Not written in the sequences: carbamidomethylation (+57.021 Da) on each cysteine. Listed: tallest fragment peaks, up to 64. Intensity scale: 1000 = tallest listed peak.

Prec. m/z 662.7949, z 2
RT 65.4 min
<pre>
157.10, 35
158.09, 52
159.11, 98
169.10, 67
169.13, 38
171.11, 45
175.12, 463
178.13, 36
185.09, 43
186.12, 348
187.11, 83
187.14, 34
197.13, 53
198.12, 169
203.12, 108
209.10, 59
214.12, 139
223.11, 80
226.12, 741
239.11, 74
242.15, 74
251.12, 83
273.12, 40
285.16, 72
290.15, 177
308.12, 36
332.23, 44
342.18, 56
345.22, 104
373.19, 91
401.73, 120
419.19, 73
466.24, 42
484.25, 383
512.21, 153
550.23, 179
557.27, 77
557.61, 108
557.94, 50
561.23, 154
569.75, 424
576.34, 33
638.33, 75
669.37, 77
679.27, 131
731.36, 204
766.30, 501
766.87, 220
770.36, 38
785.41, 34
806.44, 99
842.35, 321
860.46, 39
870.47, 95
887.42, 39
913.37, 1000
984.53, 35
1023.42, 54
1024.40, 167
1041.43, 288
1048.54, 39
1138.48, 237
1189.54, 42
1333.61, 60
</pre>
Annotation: 157.10 [internal SP-CO] | 158.09 [y1-NH3] | 159.11 [a2] | 169.10 [b2-H2O] | 175.12 [y1] | 185.09 [internal SP] | 187.11 [b2] | 198.12 [internal PQ-CO] | 226.12 [internal PQ] | 273.12 [y2-NH3] | 290.15 [y2] | 373.19 [internal PQF] | 419.19 [y3] | 512.21 [y8-H2O 2+] | 550.23 [y4] | 561.23 [y9-NH3 2+] | 569.75 [y9 2+] | 679.27 [y5] | 766.30 [y6] | 913.37 [y7] | 1023.42 [y8-H2O] | 1024.40 [y8-NH3] | 1041.43 [y8] | 1138.48 [y9]
Assignment: VSPQFSEMEDR 0.99
Mods: none
Molecular formula: C55H85N15O21S
Matched intensity: 59%
Cleavages seen: 9 of 10
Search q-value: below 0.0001
Protein: DNA 3'-5' helicase (SPO3873, Q5LLP9)
Location: 141-151
Observed mass: 1323.575 Da
Probably mixed in: NVAGIAGAGSEEFDHEAGKK, charge 3, m/z 662.99; its peaks: 214.12 [b2] | 285.16 [b3] | 332.23 [y3] | 342.18 [b4] | 669.37 [y6] | 1189.54 [y10]

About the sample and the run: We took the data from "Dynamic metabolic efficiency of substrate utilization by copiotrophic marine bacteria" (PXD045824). The study covers Alteromonas macleodii and Ruegeria pomeroyi DSS-3. Sample conditions: strain: DSS-3; material: cells; medium: acetate. The protein sample was treated with trypsin for digestion. These spectra were measured on Orbitrap Fusion.